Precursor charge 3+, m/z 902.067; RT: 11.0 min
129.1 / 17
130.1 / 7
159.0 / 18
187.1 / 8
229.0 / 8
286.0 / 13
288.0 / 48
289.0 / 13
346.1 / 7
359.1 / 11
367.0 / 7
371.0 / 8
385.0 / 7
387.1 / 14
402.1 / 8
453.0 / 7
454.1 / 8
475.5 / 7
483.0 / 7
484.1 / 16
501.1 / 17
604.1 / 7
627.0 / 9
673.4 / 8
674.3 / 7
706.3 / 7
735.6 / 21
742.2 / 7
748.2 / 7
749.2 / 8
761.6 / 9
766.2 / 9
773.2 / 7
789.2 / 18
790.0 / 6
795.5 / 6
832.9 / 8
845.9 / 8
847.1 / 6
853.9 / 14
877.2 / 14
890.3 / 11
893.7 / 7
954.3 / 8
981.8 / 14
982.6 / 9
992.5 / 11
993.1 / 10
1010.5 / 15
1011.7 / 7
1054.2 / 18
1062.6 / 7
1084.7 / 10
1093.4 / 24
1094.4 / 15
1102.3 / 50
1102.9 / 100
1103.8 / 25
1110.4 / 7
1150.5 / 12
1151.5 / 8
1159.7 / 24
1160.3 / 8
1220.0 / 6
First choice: TGEVNPSGPNSSPDSASQDESGEEAKK (prob. 0.99)
Modifications: none; Elemental formula: C107H170N32O50; Explained intensity: 52%; Bonds covered: 14 of 26; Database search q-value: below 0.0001; Protein match: Hat-trick, isoform D (htk, Q9VWP5); Taxon: Drosophila melanogaster; Precursor neutral mass: 2703.179 Da; Order not shown by the fragments: T1-G2, P9-S11, P13-A16, S17-Q18, S21-E24, A25-K27
Peak annotations:
159.0 b2
288.0 b3
346.1 y3
359.1 a4
387.1 b4
484.1 b5-NH3
501.1 b5
735.6 y22(3+)
742.2 b8
748.2 y7
749.2 b16(2+)
789.2 y15(2+)
832.9 y16(2+)
877.2 y8
981.8 y19(2+)
992.5 y9
1010.5 y20(2+)
1054.2 y21(2+)
1093.4 y22-H2O(2+)
1102.9 y22(2+)
1110.4 b12-NH3
1150.5 y23-H2O(2+)
1159.7 y23(2+)

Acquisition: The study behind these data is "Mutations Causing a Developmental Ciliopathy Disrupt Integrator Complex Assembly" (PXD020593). Species in the dataset: Drosophila melanogaster and Homo sapiens. Recorded for this sample: strain: S2. The digesting enzyme was trypsin. Mass spectrometer used: Orbitrap Fusion. Fragment tolerance: 0.5 m/z.